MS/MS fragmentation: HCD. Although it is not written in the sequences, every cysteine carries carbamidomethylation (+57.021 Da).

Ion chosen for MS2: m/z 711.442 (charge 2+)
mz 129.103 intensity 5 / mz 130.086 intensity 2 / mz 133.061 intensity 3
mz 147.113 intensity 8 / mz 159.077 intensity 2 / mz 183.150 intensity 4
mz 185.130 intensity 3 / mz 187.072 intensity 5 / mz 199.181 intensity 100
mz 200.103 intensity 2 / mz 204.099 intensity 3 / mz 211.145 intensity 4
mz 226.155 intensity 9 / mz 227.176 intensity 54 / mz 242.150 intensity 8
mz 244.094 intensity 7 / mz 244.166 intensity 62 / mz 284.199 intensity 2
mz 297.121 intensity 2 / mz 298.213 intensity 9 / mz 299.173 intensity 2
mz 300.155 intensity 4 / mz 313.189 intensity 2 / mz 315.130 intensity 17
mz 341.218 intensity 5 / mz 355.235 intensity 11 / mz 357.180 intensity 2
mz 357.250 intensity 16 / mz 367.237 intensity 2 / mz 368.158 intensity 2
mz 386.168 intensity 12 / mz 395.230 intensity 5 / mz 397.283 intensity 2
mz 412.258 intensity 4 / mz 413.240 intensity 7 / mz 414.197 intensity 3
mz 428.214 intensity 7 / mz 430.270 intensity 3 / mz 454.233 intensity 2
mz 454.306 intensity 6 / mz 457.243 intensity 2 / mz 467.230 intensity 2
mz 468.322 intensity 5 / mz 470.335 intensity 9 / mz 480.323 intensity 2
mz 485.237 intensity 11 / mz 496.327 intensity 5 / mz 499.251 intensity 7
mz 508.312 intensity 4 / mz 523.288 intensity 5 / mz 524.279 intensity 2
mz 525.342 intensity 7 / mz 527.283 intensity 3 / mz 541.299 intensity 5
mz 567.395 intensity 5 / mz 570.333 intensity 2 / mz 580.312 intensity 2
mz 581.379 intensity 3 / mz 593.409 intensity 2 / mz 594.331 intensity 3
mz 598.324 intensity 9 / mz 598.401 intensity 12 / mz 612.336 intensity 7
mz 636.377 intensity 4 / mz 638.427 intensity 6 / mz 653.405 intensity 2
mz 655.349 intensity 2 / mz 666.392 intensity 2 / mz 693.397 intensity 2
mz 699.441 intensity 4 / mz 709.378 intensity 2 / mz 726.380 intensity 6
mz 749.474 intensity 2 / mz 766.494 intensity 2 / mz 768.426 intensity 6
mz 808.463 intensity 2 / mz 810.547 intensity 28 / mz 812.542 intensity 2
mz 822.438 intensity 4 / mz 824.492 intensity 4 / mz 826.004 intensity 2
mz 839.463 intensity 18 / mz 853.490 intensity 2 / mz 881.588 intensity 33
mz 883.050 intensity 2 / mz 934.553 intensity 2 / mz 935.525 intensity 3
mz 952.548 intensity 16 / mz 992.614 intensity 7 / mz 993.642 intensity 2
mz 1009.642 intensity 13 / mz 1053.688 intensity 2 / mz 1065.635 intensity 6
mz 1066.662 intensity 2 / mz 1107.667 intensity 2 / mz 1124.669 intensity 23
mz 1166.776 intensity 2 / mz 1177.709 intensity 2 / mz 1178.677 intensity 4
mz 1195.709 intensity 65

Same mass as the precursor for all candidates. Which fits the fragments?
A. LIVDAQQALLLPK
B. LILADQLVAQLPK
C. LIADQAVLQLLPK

LIADQAVLQLLPK, listed as C. How many b and y ions does each candidate match? 10 for A, 6 for B and 17 for C.

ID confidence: near certain, 99%
Fragment assignments: 129.103 is y1-H2O | 130.086 is y1-NH3 | 147.113 is y1 | 159.077 is int. AD-CO | 183.150 is int. LP-CO | 185.130 is int. IA | 187.072 is int. AD | 199.181 is a2 | 200.103 is int. QA | 211.145 is int. LP | 226.155 is y2-H2O | 227.176 is b2 | 242.150 is int. LQ | 244.094 is int. DQ | 244.166 is y2 | 284.199 is int. AVL | 298.213 is b3 | 299.173 is int. QAV | 300.155 is int. IAD | 315.130 is int. ADQ | 341.218 is int. VLQ | 355.235 is int. LQL | 357.250 is y3 | 386.168 is int. ADQA | 395.230 is b4-H2O | 412.258 is int. QAVL | 413.240 is b4 | 414.197 is int. DQAV | 428.214 is int. IADQ | 454.306 is int. VLQL | 468.322 is int. LQLL | 470.335 is y4 | 523.288 is b5-H2O | 541.299 is b5 | 594.331 is b6-H2O | 612.336 is b6 | 693.397 is b7-H2O | 810.547 is y7 | 824.492 is b8 | 881.588 is y8 | 935.525 is b9-NH3 | 952.548 is b9 | 992.614 is y9-NH3 | 1009.642 is y9 | 1065.635 is b10 | 1124.669 is y10 | 1178.677 is y11-NH3 | 1195.709 is y11